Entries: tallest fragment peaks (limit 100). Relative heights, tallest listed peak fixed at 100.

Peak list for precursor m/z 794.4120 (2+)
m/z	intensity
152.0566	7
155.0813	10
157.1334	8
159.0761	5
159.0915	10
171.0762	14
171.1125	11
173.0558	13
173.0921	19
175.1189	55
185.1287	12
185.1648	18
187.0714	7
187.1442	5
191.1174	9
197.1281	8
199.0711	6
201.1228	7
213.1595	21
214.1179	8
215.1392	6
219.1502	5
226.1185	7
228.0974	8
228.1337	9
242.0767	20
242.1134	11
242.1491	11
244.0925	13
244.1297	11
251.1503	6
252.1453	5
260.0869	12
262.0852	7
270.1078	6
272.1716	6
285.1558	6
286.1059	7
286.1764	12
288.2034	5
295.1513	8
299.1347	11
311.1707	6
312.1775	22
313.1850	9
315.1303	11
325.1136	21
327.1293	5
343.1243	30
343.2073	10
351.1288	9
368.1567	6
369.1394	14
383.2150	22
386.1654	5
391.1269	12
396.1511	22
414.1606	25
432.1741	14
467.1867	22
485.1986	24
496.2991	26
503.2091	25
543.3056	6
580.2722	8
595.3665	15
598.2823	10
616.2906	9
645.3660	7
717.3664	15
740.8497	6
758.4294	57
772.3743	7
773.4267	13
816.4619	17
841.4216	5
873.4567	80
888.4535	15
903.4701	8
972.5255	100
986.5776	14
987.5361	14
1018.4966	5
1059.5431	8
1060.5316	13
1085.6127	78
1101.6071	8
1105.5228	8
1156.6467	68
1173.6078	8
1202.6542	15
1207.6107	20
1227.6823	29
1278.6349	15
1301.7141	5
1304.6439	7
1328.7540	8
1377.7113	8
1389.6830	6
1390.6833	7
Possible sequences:
1. DGSTAALVDYVLAHR | 99%
Modified residues: none
Molecular formula: C69H110N20O23
Monoisotopic mass: 1586.8053 Da
Matched intensity: 57%
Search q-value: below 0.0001
From protein: Glucose-6-phosphate isomerase (pgi, Q5LRS9)
Residues: 520-534
Species: Ruegeria pomeroyi
Labelled peaks:
internal TA-H2O 155.0813
internal AL-CO 157.1334
b2 173.0558
internal TA 173.0921
y1 175.1189
internal AL 185.1287
internal LV-CO 185.1648
internal LV 213.1595
internal TAA-H2O 226.1185
b3-H2O 242.0767
internal TAA 244.1297
b3 260.0869
y2-NH3 295.1513
y2 312.1775
b4-H2O 343.1243
y3 383.2150
b5-H2O 414.1606
b5 432.1741
b6-H2O 485.1986
y4 496.2991
b6 503.2091
y9++ 543.3056
y5 595.3665
b7-H2O 598.2823
b7 616.2906
y6 758.4294
y7 873.4567
y8 972.5255
y9 1085.6127
y10 1156.6467
y11 1227.6823

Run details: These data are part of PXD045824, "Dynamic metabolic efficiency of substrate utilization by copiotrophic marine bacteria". Species listed for the study: Alteromonas macleodii and Ruegeria pomeroyi DSS-3. Sample details: strain: DSS-3; material: cells; medium: glucose + acetate. Enzyme: trypsin. MS used: Orbitrap Fusion.